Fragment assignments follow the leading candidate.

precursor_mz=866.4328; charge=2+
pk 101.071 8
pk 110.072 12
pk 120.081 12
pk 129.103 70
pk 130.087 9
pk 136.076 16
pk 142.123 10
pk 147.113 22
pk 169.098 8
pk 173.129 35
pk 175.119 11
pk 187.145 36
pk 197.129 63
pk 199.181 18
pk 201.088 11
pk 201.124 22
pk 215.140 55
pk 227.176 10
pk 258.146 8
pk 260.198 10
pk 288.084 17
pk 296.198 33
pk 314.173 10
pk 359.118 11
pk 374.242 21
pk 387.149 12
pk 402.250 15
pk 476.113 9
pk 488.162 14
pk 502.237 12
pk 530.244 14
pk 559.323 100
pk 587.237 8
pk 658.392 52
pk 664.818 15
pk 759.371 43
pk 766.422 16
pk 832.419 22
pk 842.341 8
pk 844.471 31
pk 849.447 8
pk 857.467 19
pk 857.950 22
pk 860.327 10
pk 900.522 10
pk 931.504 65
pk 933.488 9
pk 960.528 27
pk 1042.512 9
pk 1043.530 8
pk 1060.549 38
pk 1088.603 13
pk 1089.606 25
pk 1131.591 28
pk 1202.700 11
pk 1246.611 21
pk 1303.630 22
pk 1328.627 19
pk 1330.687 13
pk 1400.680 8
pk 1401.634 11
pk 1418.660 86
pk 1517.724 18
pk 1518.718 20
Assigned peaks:
- 147.113: y1
- 260.198: y2
- 374.242: y3
- 559.323: y5
- 658.392: y6
- 844.471: y7
- 931.504: y8
- 1060.549: y9
- 1131.591: y10
- 1246.611: y11
- 1303.630: y12
- 1418.660: y13
- 1517.724: y14
- 759.371: y14^2
- 215.140: b2
- 129.103: y1-H2O
- 130.087: y1-NH3
- 1043.530: y9-NH3
- 1401.634: y13-NH3
- 197.129: b2-H2O
- 296.198: b3-H2O
- 187.145: a2
- 173.129: TV-CO internal
- 201.088: AE internal
- 201.124: TV internal
- 288.084: N[+0.9840]GD internal
- 101.071: imm(Q)
- 1518.718: y14+i
Proposed peptides:
* ITVN[+0.9840]GDAESWVGQNLK	0.99
Modified residues: deamidation on N4 | Monoisotopic mass: 1730.8475 Da | Mass error: +2.0 ppm | Explained intensity: 67% | Protein: Tungsten-containing formylmethanofuran dehydrogenase 2 subunit C (fwdC, P0CW43) | Protein's organism: Methanococcus maripaludis | Observed mass: 1730.851 Da | Order taken from the database: I1-T2, G12-Q13

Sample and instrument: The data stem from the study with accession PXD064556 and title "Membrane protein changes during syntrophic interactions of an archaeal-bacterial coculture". Organisms in this study: Nitratidesulfovibrio vulgaris str. Hildenborough and Methanococcus maripaludis S2. Recorded for this sample: treatment: monoculture; material: whole cells; medium: CCMA medium, anaerobic, 37 °C; time: stationary phase. The peptides come from proteins digested with trypsin. Precursors were fragmented using HCD; instrument: Orbitrap Exploris 480.